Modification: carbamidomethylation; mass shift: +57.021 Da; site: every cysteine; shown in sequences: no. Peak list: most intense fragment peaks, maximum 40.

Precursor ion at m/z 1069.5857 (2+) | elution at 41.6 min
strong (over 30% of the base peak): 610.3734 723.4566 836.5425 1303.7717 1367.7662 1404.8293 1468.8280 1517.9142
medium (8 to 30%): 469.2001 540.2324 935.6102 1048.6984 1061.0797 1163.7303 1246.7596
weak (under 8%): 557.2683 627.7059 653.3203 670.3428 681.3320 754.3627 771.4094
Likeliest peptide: QLEDALTGM(+15.99)DLVIIPAGIPR
Chance of being right: 0.90
Chemical formula: C94H160N24O30S
Theoretical neutral mass: 2137.1453 Da
Error: +5.4 ppm
Explained intensity: 90%
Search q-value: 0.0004
Order not shown by the fragments: Q1-A5, G8-M9, P15-R20
Annotation: 610.3734 = y(6), 723.4566 = y(7), 836.5425 = y(8), 935.6102 = y(9), 1048.6984 = y(10), 1163.7303 = y(11), 1367.7662 = y(13), 1468.8280 = y(14), 557.2683 = b(5), 670.3428 = b(6), 1246.7596 = y(12)-64, 1404.8293 = y(14)-64, 1517.9142 = y(15)-64, 469.2001 = b(4)-17, 540.2324 = b(5)-17, 653.3203 = b(6)-17, 754.3627 = b(7)-17, 1061.0797 = prec-17^2

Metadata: Source species: Arabidopsis thaliana. Protease for the digest: trypsin. MS instrument: Q Exactive.